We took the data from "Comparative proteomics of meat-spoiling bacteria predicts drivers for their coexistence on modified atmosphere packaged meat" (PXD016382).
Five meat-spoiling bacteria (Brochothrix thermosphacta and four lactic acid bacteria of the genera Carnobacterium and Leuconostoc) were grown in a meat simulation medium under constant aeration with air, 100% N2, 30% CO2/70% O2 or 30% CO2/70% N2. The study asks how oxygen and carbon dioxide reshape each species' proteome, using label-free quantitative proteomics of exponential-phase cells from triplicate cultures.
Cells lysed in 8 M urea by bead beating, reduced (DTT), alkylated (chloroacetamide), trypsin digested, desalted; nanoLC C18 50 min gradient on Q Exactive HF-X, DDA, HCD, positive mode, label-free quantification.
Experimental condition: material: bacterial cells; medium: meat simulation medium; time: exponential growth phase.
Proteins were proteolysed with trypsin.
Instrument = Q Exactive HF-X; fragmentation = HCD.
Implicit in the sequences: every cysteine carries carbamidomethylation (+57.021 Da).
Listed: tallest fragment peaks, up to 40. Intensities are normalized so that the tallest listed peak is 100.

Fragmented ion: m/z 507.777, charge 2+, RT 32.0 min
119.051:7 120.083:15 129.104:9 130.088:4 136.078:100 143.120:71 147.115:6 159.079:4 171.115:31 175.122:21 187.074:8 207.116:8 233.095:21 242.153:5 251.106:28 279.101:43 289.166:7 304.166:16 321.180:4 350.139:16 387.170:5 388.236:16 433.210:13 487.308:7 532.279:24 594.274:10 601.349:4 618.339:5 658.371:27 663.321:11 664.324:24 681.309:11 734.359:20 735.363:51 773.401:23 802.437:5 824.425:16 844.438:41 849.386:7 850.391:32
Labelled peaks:
175.122  y1
289.166  y2
388.236  y3
487.308  y4
601.349  y5
658.371  y6
773.401  y7
844.438  y8
171.115  b2
242.153  b3
321.180  y6-NH3(2+)
143.120  a2
Suggested sequence: GIADGNVVNR 99%
Chemical formula: C41H71N15O15 | Calculated monoisotopic mass: 1013.5254 Da | Matched intensity: 33% | Backbone bonds with an ion: 8 of 9 | Protein match: Aspartyl-tRNA amidotransferase (CKN69_09715, A0A2R7ZZX7) | Species: Carnobacterium divergens | Measured neutral mass: 1013.539 Da
Probably mixed in: YDAMVEER, charge 2, m/z 506.73; its peaks: b2 279.101, y2 304.166, b3 350.139, y3 433.210, y4 532.279, y5 663.321, y6 734.359, y7 849.386